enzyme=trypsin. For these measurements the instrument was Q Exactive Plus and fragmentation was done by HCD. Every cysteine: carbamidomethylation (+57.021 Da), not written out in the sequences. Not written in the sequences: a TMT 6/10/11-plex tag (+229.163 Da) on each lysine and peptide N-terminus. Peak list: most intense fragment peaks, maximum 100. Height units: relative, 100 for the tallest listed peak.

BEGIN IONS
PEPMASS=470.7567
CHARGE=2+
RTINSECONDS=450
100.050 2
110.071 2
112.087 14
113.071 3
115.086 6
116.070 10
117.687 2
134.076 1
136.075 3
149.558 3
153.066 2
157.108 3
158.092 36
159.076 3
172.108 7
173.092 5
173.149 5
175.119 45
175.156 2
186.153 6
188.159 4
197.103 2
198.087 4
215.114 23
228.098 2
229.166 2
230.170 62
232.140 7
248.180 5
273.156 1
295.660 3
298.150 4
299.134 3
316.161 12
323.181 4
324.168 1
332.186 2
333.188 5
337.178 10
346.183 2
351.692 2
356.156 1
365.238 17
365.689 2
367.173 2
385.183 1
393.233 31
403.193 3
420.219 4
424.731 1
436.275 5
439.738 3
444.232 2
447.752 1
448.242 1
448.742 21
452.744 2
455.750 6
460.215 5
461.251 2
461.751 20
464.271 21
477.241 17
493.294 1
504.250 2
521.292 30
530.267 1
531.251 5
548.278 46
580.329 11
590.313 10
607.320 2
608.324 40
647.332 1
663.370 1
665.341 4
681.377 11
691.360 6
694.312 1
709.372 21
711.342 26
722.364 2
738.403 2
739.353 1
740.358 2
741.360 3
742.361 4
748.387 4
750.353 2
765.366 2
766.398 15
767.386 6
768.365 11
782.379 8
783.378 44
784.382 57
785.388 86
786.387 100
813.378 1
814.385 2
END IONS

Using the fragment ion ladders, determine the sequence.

The precursor has m/z 470.7567 and charge 2+, which gives a neutral mass of 939.499 Da.

y ladder from the C-terminus, baseline water + proton = 19.018:
y1 175.119: +156.101 = R
y2 232.140: +57.021 = G
y3 333.188: +101.048 = T
y4 420.219: +87.031 = S
y5 477.241: +57.022 = G
y6 548.278: +71.037 = A
Last y ion to whole peptide (MH+): 392.23 = Y with the terminal +229.16

Reading from the N-terminal end, the b series starts at a proton (1.007):
b1 393.233: +392.226 = Y with the terminal +229.16
b2 464.271: +71.038 = A
b3 521.292: +57.021 = G
b4 608.324: +87.032 = S
b5 709.372: +101.048 = T
b6 766.398: +57.026 = G
Remainder from the last b ion to MH+ minus water: 156.10 = R

The spectrum is assigned to YAGSTGR, calculated mass 939.498 Da.

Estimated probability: 99%
Fragment annotation: imm(R-NH3) at 112.09 | imm(Y) at 136.08 | y1-H2O at 157.11 | y1-NH3 at 158.09 | internal-TG at 159.08 | y1 at 175.12 | y2-NH3 at 215.11 | tag ion at 230.17 | y2 at 232.14 | y3-NH3 at 316.16 | y3 at 333.19 | a1 at 365.24 | b1 at 393.23 | y4-NH3 at 403.19 | y4 at 420.22 | a2 at 436.28 | y5-NH3 at 460.22 | p-H2O++ at 461.75 | b2 at 464.27 | y5 at 477.24 | a3 at 493.29 | b3 at 521.29 | y6-H2O at 530.27 | y6-NH3 at 531.25 | y6 at 548.28 | a4 at 580.33 | b4-H2O at 590.31 | b4 at 608.32 | a5 at 681.38 | b5-H2O at 691.36 | b5 at 709.37 | b6-H2O at 748.39 | b6 at 766.40